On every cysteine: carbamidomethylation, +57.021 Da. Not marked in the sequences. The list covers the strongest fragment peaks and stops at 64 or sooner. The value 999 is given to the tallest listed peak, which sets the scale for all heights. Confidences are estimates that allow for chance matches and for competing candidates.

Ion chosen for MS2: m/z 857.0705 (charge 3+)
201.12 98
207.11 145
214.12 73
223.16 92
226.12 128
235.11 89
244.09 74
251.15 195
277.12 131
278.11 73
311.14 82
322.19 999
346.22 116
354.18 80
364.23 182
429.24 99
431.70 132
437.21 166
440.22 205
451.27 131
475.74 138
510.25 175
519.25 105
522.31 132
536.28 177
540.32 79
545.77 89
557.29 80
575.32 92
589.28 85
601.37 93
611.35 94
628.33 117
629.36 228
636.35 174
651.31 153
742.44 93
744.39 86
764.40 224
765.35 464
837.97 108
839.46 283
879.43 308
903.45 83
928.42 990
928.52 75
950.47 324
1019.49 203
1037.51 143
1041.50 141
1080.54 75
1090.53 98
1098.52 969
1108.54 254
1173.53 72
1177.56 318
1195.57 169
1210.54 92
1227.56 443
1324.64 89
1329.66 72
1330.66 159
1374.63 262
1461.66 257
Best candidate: HILSANQDASASFEGLYNDVDFR (99%)
Mods: none
Chemical formula: C112H165N31O39
Monoisotopic mass: 2568.1881 Da
Error: +0.6 ppm
Bonds covered: 20 of 22
From protein: Heat shock protein 70-like protein (CTHT_0015230, G0S1X9)
Protein positions: 337-359
Neutral mass: 2568.190 Da
Order not fixed by the main ion series: H1-I2, F22-R23
Ion assignments: int(LS) at 201.12 | int(SF-CO) at 207.11 | a2 at 223.16 | int(SF) at 235.11 | int(QD) at 244.09 | b2 at 251.15 | int(FE) at 277.12 | int(YN) at 278.11 | y2 at 322.19 | b3-H2O at 346.22 | b3 at 364.23 | b8-NH3++ at 431.70 | y3 at 437.21 | b8++ at 440.22 | b4 at 451.27 | b9++ at 475.74 | b10-H2O++ at 510.25 | b10++ at 519.25 | b5 at 522.31 | y4 at 536.28 | b11-H2O++ at 545.77 | b12-H2O++ at 589.28 | b6 at 636.35 | y5 at 651.31 | b7 at 764.40 | y6 at 765.35 | b8 at 879.43 | y7 at 928.42 | b9 at 950.47 | b10-H2O at 1019.49 | b10 at 1037.51 | y8 at 1041.50 | a11 at 1080.54 | b11-H2O at 1090.53 | y9 at 1098.52 | b11 at 1108.54 | b12-H2O at 1177.56 | b12 at 1195.57 | y10-NH3 at 1210.54 | y10 at 1227.56 | y11 at 1374.63 | y12 at 1461.66

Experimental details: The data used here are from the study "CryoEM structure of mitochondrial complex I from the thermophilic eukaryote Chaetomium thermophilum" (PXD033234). This sample is of Thermochaetoides thermophila origin. Conditions of this sample: material: purified mitochondrial complex I. The sample was digested using trypsin. Measured on Orbitrap Fusion Lumos (HCD).